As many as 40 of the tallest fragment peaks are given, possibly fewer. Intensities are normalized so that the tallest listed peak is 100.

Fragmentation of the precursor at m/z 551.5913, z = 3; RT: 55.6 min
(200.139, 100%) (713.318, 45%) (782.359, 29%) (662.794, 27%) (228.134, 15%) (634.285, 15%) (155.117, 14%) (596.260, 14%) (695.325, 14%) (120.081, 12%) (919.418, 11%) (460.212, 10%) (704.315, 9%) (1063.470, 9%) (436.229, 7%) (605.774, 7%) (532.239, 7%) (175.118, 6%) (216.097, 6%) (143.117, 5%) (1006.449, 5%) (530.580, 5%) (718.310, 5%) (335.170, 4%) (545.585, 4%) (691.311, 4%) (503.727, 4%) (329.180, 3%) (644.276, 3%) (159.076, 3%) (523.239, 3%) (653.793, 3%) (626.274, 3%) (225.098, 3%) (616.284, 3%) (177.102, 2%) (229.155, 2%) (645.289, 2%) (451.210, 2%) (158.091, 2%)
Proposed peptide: unassigned

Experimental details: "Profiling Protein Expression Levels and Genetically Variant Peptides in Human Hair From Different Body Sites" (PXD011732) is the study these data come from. The sample was taken from Homo sapiens. Cleaved with trypsin. The peptide ions were fragmented by HCD; the mass spectrometer was Q Exactive.